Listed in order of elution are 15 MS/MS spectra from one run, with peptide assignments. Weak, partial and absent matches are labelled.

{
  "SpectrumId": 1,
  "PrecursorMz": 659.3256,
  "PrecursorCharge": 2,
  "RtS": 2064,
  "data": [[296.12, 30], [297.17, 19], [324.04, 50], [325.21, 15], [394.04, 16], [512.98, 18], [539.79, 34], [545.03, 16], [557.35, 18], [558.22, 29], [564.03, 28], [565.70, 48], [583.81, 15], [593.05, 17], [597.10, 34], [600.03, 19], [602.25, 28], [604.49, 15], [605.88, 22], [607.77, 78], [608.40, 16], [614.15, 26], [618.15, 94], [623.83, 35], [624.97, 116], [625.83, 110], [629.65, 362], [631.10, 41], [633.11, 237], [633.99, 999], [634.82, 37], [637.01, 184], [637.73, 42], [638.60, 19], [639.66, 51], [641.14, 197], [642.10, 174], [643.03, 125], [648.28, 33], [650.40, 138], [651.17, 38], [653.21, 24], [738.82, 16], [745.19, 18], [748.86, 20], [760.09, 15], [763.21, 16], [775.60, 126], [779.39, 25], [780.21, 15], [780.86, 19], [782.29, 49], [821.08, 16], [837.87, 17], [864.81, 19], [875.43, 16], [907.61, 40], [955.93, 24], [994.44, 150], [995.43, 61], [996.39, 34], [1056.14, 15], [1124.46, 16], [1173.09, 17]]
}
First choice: none found

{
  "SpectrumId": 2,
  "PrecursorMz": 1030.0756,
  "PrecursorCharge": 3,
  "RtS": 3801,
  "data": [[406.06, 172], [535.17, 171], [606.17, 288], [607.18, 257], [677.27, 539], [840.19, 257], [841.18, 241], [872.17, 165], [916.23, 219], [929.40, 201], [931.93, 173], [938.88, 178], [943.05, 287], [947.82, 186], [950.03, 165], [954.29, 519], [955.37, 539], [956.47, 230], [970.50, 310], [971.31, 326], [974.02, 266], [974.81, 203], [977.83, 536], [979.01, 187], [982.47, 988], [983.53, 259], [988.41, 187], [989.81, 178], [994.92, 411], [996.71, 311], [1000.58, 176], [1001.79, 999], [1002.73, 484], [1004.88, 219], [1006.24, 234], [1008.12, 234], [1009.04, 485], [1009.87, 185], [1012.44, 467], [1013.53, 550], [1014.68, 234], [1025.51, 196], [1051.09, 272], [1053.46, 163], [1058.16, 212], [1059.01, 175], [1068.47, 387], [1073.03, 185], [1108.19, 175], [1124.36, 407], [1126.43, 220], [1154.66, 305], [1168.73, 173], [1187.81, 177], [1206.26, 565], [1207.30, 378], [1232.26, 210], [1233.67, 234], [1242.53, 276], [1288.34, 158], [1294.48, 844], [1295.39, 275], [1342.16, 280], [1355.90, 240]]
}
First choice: YDVC(+57.02)SC(+57.02)SDSRDC(+57.02)LC(+57.02)NAVANYAAEC(+57.02)AR selected as M+1
Probability correct: 90%
Modified residues: carbamidomethylation on C4, carbamidomethylation on C6, carbamidomethylation on C12, carbamidomethylation on C14 and carbamidomethylation on C24
Share of listed intensity explained: 26%
Identified fragments: b16²⁺ (982.47) | b20²⁺ (1206.26) | y6 (677.27) | y8 (954.29) | y10 or b19²⁺ (1124.36) | y5 (606.17) | y18²⁺ (1051.09) | y7 (840.19) | y23²⁺ (1355.90) | y21²⁺ or b21-H2O²⁺ (1232.26) | y16²⁺ (929.40) | y9 (1025.51) | y3 (406.06) | y4 (535.17) | b7 (872.17)

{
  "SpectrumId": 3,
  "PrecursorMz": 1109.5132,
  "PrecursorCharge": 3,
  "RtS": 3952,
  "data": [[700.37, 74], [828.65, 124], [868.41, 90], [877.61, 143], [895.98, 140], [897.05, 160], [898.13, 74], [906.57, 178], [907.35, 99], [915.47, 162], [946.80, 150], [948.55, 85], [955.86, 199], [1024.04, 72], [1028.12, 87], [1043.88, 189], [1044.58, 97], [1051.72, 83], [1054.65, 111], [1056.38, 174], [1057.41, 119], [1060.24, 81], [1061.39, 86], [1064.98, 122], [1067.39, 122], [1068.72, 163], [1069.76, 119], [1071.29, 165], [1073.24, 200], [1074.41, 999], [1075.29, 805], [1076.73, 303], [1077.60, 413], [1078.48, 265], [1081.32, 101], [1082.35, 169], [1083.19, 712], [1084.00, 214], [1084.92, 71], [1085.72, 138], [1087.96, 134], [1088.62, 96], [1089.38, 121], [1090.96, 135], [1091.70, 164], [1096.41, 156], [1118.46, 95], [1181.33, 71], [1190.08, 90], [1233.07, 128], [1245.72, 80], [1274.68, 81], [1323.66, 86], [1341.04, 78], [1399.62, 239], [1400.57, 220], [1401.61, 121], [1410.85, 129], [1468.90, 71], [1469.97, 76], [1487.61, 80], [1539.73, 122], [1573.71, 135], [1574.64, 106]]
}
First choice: LSQKS(+79.97)PSLEEGADAFISSPDIPGTSEETPEK
Probability correct: 35%
Competing matches: LSQKSPS(+79.97)LEEGADAFISSPDIPGTSEETPEK 10%; LS(+79.97)QKSPSLEEGADAFISSPDIPGTSEETPEK 10%
The site of the modification is ambiguous.
Identified fragments, taking the likeliest candidate: y10 (1074.41) | y10 13C (1075.29) | precursor-H3PO4³⁺ (1076.73) | y13 (1399.62) | y13 13C (1400.57) | b18-H3PO4²⁺ (915.47) | b16²⁺ (877.61) | y15 (1573.71) | b16-H3PO4²⁺ (828.65) | y15 13C (1574.64) | b24-H2O²⁺ (1245.72) | y13²⁺ (700.37)

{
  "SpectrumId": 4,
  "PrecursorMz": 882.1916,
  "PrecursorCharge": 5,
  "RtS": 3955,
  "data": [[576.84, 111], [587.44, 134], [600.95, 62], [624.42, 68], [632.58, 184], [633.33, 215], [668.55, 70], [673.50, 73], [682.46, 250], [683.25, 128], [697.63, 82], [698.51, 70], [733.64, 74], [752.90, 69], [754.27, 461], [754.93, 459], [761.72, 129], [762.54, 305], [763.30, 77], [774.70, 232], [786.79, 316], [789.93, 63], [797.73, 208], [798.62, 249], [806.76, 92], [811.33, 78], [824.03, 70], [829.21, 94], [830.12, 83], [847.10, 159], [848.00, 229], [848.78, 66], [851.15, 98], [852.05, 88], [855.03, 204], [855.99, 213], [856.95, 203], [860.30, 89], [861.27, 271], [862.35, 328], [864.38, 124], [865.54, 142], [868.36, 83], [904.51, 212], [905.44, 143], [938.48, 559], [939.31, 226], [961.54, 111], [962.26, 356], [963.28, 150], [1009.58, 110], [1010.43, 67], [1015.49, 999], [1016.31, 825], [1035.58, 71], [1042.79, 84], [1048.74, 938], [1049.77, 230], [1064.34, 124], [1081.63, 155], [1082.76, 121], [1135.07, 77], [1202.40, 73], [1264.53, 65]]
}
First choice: AYHPQC(+57.02)FTC(+57.02)VVC(+57.02)AC(+57.02)PLEGTSFIVDQANQPHC(+57.02)VPDYHK selected as M+1
Probability correct: 30%
Competing matches: AYHPQC(+57.02)FTC(+57.02)VVC(+57.02)AC(+57.02)PLEGTSFIVDQAN(+0.98)QPHC(+57.02)VPDYHK 20%; AYHPQC(+57.02)FTC(+57.02)VVC(+57.02)AC(+57.02)PLEGTSFIVDQANQ(+0.98)PHC(+57.02)VPDYHK 10%; AYHPQ(+0.98)C(+57.02)FTC(+57.02)VVC(+57.02)AC(+57.02)PLEGTSFIVDQANQPHC(+57.02)VPDYHK 10%
Identified fragments, taking the likeliest candidate: y26³⁺ (1015.49) | y24³⁺ (938.48) | y25³⁺ (962.26) | b12²⁺ (762.54) | b11²⁺ (682.46) | b7 or y15²⁺ (904.51) | y14²⁺ (855.03) | y9²⁺ (576.84) | y19³⁺ (752.90) | b10 (1264.53)

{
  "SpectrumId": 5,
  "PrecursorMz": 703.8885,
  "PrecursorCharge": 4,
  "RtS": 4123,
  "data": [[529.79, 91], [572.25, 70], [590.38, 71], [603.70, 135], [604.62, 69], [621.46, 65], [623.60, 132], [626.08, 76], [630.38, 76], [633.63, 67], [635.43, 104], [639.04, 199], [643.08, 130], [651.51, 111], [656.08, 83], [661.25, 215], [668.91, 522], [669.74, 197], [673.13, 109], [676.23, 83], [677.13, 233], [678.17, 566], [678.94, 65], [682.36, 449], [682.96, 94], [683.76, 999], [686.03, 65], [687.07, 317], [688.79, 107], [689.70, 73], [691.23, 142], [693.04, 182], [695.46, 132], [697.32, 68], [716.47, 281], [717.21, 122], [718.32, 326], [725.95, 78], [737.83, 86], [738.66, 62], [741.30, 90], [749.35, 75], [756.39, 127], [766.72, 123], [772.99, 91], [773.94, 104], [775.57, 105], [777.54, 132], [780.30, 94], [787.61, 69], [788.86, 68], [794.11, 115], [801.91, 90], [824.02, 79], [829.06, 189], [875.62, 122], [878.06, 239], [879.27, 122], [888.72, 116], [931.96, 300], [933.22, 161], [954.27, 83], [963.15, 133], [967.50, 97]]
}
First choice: (+57.02)-ELHIQGNRLTVLPPELGNLDLTGQK
Probability correct: 30%
Competing matches: ELH(+57.02)IQGNRLTVLPPELGNLDLTGQK 5%
The site of the modification is ambiguous.
Identified fragments, taking the likeliest candidate: b5 (678.17) | b19³⁺ or b6-NH3 (718.32) | b12²⁺ (716.47) | b15²⁺ (878.06) | y6 or b5-NH3 (661.25) | b17²⁺ (963.15) | y12²⁺ (643.08)

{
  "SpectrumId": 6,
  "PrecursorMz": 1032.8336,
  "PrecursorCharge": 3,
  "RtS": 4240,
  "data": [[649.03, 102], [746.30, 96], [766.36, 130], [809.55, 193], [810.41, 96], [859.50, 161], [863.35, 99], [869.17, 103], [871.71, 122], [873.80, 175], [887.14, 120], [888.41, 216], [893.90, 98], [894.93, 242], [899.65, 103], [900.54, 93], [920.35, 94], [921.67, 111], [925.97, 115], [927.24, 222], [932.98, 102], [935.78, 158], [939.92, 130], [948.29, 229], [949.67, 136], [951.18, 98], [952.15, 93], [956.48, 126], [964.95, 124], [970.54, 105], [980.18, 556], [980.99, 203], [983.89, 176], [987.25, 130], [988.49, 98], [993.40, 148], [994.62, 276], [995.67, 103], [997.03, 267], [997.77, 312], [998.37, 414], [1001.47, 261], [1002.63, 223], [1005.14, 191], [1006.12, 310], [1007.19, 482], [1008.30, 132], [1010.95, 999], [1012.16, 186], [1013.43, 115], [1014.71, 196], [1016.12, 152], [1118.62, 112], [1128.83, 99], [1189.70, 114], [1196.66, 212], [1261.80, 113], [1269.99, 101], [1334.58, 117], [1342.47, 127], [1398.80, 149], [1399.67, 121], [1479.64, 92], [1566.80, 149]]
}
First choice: NWIQYKEGFGH(+57.02)LSPTGTTEFWLGNEK
Probability correct: 15%
Competing matches: NWIQYK(+57.02)EGFGHLSPTGTTEFWLGNEK 10%; NWIQYKE(+57.02)GFGHLSPTGTTEFWLGNEK 10%
The site of the modification is ambiguous.
Identified fragments, taking the likeliest candidate: b8-H2O (1001.47) | y21²⁺ (1196.66) | b13²⁺ (809.55) | y24²⁺ (1398.80) | y14 (1566.80) | y23²⁺ (1342.47) | y6 (746.30) | y13 (1479.64)

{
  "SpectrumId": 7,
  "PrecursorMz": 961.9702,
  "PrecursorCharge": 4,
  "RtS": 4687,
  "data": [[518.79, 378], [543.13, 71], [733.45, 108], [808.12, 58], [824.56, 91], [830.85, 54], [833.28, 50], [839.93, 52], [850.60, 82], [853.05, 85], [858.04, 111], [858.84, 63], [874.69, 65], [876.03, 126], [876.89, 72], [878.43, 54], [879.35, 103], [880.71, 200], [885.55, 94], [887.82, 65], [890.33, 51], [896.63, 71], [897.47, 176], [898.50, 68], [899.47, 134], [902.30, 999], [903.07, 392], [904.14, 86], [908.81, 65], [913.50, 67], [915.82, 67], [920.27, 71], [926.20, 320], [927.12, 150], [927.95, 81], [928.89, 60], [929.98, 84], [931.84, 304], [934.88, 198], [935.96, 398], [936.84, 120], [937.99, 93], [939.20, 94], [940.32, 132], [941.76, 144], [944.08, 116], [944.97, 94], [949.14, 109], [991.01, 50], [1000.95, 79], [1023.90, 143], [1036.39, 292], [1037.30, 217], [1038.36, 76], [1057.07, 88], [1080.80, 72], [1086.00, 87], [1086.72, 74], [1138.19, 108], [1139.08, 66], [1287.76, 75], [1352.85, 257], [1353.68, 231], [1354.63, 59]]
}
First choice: (+57.02)-LVLNKNPVNYFAEVEQMAFDPSNMPPGIEPSPDK
Probability correct: 15%
Competing matches: LVLNKNPVNYFAEVEQM(+57.02)AFDPSNMPPGIEPSPDK 10%
The site of the modification is ambiguous.
Identified fragments, taking the likeliest candidate: y10²⁺ (518.79) | y10 (1036.39) | y10 13C (1037.30) | b17²⁺ (1023.90) | y14²⁺ (733.45) | y5 (543.13)

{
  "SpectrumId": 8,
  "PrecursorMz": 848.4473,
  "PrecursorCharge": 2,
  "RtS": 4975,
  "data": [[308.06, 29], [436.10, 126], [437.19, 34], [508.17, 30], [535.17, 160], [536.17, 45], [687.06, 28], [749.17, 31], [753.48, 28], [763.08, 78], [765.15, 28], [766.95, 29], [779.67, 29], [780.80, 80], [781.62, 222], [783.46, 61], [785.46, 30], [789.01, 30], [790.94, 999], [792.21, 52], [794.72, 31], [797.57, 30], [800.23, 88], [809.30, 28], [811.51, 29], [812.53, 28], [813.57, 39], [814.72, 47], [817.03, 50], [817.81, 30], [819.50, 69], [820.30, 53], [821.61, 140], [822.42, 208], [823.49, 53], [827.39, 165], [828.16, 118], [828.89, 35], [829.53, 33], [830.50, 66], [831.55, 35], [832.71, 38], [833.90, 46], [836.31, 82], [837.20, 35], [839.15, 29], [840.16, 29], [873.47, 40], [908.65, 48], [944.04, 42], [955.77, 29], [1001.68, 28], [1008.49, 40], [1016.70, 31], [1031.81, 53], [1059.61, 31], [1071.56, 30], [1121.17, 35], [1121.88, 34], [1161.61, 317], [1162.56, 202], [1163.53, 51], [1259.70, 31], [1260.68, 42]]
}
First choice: (+57.02)-SYQVPMLAQLSVFR
Probability correct: 40%
Identified fragments: y10 (1161.61) | y10 13C (1162.56) | b4 (535.17) | b3 (436.10) | b4 13C (536.17) | y11 (1260.68) | b3 13C (437.19) | y4 (508.17) | b2 (308.06)

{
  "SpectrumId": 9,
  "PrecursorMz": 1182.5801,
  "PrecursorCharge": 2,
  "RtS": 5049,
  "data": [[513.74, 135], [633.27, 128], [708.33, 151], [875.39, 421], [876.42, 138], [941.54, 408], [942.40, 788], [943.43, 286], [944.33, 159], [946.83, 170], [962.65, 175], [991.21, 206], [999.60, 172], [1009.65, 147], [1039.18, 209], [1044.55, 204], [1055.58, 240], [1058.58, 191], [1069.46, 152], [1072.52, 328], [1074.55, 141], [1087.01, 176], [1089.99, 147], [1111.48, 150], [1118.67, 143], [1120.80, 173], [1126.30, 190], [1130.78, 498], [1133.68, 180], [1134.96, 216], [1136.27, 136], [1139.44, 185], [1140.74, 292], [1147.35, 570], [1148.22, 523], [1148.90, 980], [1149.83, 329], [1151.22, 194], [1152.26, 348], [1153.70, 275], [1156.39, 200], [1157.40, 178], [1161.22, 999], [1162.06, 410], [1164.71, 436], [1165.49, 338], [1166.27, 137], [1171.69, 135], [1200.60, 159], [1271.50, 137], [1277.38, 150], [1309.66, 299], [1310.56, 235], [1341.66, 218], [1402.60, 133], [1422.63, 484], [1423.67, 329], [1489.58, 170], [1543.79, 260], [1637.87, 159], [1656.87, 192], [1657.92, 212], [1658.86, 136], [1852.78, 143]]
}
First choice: FRTIDIEPDIETLLSQ(+0.98)QSGNS
Probability correct: 30%
Competing matches: FRTIDIEPDIETLLSQQSGN(+0.98)S 25%; FRTIDIEPDIETLLSQQ(+0.98)SGNS 25%
The site of the modification is ambiguous.
Identified fragments, taking the likeliest candidate: y11 (1164.71) | b7 (875.39) | b13 (1543.79) | b14 13C (1657.92) | b18²⁺ (1044.55) | b14 (1656.87) | y14 (1489.58) | b10 (1200.60) | b9-H2O (1069.46) | y7 (708.33) | y12 (1277.38) | b7 13C (876.42) | b5 (633.27)

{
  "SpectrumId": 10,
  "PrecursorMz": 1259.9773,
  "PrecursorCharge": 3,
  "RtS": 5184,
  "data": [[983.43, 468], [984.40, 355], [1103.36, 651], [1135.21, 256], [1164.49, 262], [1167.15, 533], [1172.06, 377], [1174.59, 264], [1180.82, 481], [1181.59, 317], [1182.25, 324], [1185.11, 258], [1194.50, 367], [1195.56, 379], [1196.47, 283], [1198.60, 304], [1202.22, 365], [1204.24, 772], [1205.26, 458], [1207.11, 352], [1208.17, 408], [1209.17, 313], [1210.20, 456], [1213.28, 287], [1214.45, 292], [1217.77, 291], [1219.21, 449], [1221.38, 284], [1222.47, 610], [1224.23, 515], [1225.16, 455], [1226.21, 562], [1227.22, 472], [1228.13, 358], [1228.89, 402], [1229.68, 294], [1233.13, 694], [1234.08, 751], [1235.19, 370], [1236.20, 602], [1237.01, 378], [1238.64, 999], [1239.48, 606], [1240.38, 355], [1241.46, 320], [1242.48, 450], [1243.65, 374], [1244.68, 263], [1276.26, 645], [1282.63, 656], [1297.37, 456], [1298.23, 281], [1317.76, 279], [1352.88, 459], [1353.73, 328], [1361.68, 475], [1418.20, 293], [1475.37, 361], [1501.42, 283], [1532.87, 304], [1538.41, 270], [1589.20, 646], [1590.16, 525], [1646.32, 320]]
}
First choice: SSIAELNNNIQSVSDTSSVTFQYLTLLKDM(+15.99)WKK selected as M+1
Probability correct: 35%
Competing matches: SSIAELNNNIQ(+0.98)SVSDTSSVTFQYLTLLKDM(+15.99)WKK 15%
Deamidation and a 13C precursor both add about 1 Da.
Identified fragments, taking the likeliest candidate: y20²⁺ (1204.24) | y18²⁺ (1103.36) | y27²⁺ (1589.20) | y23²⁺ (1361.68) | y22²⁺ (1297.37) | y24²⁺ (1418.20)

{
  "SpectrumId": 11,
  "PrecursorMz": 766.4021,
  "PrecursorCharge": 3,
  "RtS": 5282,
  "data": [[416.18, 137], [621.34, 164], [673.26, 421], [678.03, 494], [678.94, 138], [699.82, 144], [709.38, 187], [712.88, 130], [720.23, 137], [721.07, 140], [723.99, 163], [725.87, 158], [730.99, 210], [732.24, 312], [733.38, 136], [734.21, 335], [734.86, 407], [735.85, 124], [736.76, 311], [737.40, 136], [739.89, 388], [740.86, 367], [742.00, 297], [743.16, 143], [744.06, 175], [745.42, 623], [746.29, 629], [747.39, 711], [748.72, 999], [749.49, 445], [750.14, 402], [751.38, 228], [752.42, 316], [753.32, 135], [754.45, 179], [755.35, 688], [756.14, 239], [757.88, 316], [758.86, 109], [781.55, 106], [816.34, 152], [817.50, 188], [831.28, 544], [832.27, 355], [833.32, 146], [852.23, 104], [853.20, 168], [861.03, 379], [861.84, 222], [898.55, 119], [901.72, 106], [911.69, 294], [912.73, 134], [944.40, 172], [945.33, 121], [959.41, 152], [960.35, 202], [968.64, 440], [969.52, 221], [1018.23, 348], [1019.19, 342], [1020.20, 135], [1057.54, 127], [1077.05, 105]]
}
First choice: FDVNTSAVQVLIEH(+57.02)IGNLDR
Probability correct: 20%
Competing matches: FDVNTSAVQVLIEHIGNLD(+57.02)R 10%; FDVNTSAVQVLIE(+57.02)HIGNLDR 10%
The site of the modification is ambiguous.
Identified fragments, taking the likeliest candidate: y17²⁺ (968.64) | y15²⁺ (861.03) | y18²⁺ (1018.23) | y12²⁺ (732.24) | y16²⁺ (911.69) | y14²⁺ or b8-NH3 (817.50) | b9-H2O (944.40) | b8-H2O (816.34) | b9-H2O 13C (945.33)

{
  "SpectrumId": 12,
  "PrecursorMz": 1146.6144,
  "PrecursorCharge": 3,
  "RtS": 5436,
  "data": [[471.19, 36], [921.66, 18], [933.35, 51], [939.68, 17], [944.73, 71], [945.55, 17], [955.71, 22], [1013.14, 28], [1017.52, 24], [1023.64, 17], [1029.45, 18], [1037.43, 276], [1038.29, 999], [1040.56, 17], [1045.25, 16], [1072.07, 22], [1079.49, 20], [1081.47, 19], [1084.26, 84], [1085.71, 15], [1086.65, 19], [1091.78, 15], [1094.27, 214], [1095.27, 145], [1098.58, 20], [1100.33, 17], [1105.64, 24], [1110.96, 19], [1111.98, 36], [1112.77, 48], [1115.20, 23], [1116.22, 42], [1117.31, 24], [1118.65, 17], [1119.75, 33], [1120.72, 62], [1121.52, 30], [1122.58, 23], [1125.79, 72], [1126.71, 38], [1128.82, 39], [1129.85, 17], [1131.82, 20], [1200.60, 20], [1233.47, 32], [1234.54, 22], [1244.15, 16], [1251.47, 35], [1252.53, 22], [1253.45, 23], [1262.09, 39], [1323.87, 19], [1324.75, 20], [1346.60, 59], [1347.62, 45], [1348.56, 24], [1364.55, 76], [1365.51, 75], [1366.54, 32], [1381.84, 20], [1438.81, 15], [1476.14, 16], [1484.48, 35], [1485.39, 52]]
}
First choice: SLESFLDC(+57.02)SLVLPPTD(+57.02)APSEKALLNLVPVQK
Probability correct: 25%
Competing matches: SLESFLDC(+57.02)SLVLPPTDAPSEK(+57.02)ALLNLVPVQK 5%; SLESFLDC(+57.02)SLVLPPTDAPSE(+57.02)KALLNLVPVQK 5%
The site of the modification is ambiguous.
Identified fragments, taking the likeliest candidate: y19²⁺ (1037.43) | y20²⁺ (1094.27) | b12 (1364.55) | b12 13C (1365.51) | b12-H2O (1346.60) | b12-H2O 13C (1347.62) | y4 (471.19) | b11 (1251.47) | b11-H2O (1233.47) | b11-H2O 13C (1234.54) | b11 13C (1252.53)

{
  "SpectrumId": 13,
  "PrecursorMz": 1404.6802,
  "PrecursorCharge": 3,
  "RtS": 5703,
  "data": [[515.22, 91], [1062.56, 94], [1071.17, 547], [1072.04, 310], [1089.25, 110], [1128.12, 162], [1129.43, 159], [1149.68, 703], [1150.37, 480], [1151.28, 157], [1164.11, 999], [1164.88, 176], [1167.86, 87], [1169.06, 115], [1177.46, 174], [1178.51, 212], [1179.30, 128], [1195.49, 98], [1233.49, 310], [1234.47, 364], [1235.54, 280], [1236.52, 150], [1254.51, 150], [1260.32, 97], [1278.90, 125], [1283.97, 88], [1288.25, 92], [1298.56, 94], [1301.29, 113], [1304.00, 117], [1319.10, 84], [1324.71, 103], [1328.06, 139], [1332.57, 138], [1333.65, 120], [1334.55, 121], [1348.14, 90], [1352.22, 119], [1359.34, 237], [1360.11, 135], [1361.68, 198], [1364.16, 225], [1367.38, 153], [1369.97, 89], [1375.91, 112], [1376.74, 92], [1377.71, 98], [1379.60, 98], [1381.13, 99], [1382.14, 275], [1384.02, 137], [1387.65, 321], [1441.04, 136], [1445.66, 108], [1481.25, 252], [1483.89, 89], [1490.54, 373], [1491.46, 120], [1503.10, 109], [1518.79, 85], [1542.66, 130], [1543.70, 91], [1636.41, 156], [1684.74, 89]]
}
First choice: IFSGPSSEQFGYSVQQ(+0.98)LTNPQGNWLLVGSPWSGFPENR
Probability correct: 30%
Competing matches: IFSGPSSEQFGYSVQ(+0.98)QLTNPQGNWLLVGSPWSGFPENR 25%; IFSGPSSEQFGYSVQQLTN(+0.98)PQGNWLLVGSPWSGFPENR 20%; IFSGPSSEQFGYSVQQLTNPQGN(+0.98)WLLVGSPWSGFPENR 5%
The site of the modification is ambiguous.
Identified fragments, taking the likeliest candidate: y19²⁺ (1071.17) | b27²⁺ (1490.54) | b23²⁺ (1234.47) | b13 (1387.65) | y11 (1233.49) | b27-H2O²⁺ (1481.25) | y24²⁺ (1364.16) | y21²⁺ (1178.51) | b22²⁺ (1177.46) | y20²⁺ (1128.12) | b24²⁺ (1328.06) | y12 (1332.57) | b25²⁺ (1384.02) | b26²⁺ (1441.04) | y12 13C (1333.65) | y13 (1445.66) | y4 (515.22) | b28²⁺ (1518.79)

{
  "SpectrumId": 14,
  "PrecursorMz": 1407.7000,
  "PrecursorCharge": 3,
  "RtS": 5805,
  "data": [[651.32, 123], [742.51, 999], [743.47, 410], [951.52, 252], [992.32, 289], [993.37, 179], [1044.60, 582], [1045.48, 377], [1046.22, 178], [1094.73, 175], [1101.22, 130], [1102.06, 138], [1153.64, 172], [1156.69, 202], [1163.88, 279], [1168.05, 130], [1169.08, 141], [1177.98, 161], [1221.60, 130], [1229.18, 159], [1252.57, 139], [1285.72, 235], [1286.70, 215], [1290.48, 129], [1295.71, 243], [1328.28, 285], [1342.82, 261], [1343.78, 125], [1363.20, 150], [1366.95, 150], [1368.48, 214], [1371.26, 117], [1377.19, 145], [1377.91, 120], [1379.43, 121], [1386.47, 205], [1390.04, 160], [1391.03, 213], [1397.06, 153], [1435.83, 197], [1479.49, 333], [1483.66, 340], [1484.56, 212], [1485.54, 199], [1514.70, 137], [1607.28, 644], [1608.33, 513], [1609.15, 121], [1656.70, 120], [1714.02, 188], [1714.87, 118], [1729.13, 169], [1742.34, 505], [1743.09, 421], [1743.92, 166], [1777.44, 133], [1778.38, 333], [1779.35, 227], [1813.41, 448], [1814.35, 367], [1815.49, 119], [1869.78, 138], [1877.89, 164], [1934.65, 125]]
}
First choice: QNLLQAAGNVGQASGELLQQIGESDTDPH(+57.02)FQDVLMQLAK
Probability correct: 20%
Competing matches: QNLLQAAGNVGQASGELLQQIGESDTDPHFQDVLM(+57.02)QLAK 10%
The site of the modification is ambiguous.
Identified fragments, taking the likeliest candidate: y12²⁺ (742.51) | y29²⁺ (1607.28) | y18²⁺ (1044.60) | y32²⁺ (1742.34) | y12 (1483.66) | y22²⁺ (1285.72) | y12 13C (1484.56) | y21²⁺ (1229.18) | b25-H2O²⁺ (1252.57) | y27²⁺ (1514.70) | y33²⁺ (1777.44) | y19²⁺ (1101.22) | b6-NH3 (651.32) | y30²⁺ (1656.70)

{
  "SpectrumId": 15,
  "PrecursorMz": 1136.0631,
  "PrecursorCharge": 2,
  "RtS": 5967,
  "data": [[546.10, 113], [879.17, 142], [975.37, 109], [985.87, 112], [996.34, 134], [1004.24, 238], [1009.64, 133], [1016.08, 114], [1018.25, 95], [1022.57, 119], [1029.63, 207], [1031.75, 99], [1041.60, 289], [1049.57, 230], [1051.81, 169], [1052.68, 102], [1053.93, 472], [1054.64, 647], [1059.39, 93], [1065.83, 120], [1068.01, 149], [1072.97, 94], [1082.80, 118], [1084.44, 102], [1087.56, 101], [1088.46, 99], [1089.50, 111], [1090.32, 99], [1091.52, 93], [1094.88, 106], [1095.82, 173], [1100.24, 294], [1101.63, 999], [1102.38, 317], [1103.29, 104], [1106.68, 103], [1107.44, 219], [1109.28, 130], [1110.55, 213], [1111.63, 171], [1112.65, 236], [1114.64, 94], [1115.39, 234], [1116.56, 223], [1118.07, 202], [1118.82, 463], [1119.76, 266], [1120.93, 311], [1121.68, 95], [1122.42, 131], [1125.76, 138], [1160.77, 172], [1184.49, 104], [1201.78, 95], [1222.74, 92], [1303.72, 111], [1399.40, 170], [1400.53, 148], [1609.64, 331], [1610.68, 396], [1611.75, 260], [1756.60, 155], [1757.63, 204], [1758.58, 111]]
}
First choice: NKAAEATEGPTSEPSSSGPGRLK
Probability correct: 25%
Competing matches: NSTIVFPLPVDMLQGIMGSN(+0.98)H 10%
Different peptides fit this precursor.
Identified fragments, taking the likeliest candidate: y18 (1757.63) | y18 13C (1758.58) | y12 (1201.78) | y11 (1114.64)

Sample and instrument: Enzymatic digestion was performed using trypsin. Peptides were fragmented with CID. The fragment scans are low resolution (about ±0.5 m/z).